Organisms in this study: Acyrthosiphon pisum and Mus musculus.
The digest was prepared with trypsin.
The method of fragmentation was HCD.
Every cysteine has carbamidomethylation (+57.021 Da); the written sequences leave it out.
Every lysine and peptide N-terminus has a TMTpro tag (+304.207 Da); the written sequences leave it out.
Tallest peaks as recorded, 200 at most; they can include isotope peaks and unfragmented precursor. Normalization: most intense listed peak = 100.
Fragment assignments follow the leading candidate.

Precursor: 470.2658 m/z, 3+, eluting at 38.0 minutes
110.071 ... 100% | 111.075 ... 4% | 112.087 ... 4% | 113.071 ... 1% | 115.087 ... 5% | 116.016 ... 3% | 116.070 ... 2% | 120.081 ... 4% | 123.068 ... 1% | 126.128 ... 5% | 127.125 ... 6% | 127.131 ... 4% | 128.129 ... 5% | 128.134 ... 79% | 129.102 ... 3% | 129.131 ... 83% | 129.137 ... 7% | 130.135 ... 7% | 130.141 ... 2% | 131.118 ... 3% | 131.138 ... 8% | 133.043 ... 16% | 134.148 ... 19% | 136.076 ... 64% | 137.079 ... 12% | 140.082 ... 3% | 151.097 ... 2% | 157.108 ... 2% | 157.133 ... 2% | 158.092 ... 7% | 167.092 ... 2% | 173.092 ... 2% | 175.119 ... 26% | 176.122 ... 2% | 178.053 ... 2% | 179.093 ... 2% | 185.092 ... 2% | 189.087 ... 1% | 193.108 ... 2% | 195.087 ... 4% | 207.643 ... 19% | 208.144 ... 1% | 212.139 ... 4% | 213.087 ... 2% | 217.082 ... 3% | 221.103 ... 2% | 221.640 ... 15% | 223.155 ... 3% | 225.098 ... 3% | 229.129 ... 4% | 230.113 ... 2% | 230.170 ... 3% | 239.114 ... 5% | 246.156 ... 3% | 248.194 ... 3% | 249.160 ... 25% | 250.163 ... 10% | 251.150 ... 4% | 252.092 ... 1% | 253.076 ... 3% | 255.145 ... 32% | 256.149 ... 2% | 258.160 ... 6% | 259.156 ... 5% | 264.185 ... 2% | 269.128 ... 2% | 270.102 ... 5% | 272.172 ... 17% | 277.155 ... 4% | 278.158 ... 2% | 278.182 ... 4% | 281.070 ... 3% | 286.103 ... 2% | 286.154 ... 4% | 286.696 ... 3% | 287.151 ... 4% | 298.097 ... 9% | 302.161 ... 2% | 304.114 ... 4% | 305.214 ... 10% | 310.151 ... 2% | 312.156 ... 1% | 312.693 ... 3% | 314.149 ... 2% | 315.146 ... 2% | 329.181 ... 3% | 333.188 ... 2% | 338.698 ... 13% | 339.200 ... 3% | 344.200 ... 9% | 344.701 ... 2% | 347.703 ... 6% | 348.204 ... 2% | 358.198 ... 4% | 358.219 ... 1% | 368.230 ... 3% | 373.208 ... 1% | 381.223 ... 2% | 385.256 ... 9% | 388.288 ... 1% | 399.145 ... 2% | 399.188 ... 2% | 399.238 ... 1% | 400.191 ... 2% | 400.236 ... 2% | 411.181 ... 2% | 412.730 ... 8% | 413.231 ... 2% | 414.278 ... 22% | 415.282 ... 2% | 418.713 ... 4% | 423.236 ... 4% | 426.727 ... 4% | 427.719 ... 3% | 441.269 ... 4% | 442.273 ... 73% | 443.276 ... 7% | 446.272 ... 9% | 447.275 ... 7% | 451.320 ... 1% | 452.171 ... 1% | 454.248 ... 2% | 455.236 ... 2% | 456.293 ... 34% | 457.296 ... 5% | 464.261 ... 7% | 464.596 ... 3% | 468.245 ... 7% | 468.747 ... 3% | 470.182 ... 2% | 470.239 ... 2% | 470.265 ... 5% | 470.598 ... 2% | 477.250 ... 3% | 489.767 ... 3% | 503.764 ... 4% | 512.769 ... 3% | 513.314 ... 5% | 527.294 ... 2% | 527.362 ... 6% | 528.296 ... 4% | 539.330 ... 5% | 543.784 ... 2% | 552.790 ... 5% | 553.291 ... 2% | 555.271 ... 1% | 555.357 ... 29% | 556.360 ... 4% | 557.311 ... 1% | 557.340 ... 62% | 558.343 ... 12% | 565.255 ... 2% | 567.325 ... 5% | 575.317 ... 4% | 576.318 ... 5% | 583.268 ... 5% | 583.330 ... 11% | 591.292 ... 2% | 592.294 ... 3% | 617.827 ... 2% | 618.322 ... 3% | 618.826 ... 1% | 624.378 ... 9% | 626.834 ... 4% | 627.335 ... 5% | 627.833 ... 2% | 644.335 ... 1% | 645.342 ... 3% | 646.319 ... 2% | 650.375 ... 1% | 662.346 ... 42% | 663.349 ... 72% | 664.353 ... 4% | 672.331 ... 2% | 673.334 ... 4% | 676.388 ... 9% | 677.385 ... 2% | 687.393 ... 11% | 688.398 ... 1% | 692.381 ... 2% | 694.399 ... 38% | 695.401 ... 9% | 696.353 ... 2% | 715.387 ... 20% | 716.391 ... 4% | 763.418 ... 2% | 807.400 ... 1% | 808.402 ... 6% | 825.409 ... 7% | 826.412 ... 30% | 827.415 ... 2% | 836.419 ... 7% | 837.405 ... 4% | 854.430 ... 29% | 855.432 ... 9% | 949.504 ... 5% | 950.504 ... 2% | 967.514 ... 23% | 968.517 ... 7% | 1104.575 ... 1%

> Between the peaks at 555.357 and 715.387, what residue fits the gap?
The gap is 160.030, which matches cysteine (C) with carbamidomethylation, residue mass 160.031.

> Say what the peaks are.
y1 175.119, y2 272.172, y3 385.256, y4 456.293, y5 557.340, y6 694.399, y6++ 347.703, y7 854.430, y7++ 427.719, y8 967.514, b1 442.273, b1++ 221.640, b2 555.357, b2++ 278.182, b3 715.387, b3++ 358.198, b4++ 426.727, b5++ 477.250, b6++ 512.769, y1-H2O 157.108, y1-NH3 158.092, y2-NH3 255.145, y3-NH3 368.230, y5-H2O 539.330, y6-H2O 676.388, y6-H2O++ 338.698, y7-H2O 836.419, y7-NH3 837.405, y7-H2O++ 418.713, y8-H2O 949.504, b5-H2O++ 468.245, b6-H2O++ 503.764, a1 414.278, a2 527.362, a3 687.393, precursor-H2O+++ 464.261, precursor+++ 470.265, internal-TA 173.092, internal-HT-H2O 221.103, internal-HT 239.114, internal-CH-CO 270.102, internal-CH 298.097, internal-HTA 310.151, internal-CHT 399.145, internal-LCH 411.181, internal-HTAL 423.236, internal-CHTA 470.182, imm(H) 110.071, imm(R-NH3) 112.087, imm(C(cam)) 133.043, cleaved tag 305.214, tag reporter 126.128, tag reporter 127.125, tag reporter 127.131, tag reporter 128.129, tag reporter 128.134, tag reporter 129.131, tag reporter 129.137, tag reporter 130.135, tag reporter 130.141, tag reporter 131.138, tag reporter 134.148, imm(H) 13C 111.075, y1 13C 176.122, y2-NH3 13C 256.149, y6-H2O++ 13C 339.200, y6++ 13C 348.204, a1 13C 415.282, b1 13C 443.276, y4 13C 457.296, precursor-H2O+++ 13C 464.596, b5-H2O++ 13C 468.747, precursor+++ 13C 470.598, b2 13C 556.360, y5 13C 558.343, y6-H2O 13C 677.385, a3 13C 688.398, y6 13C 695.401, b3 13C 716.391, y7 13C 855.432, y8-H2O 13C 950.504, y8 13C 968.517

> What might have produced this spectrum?
HLCHTALPR
How sure: confident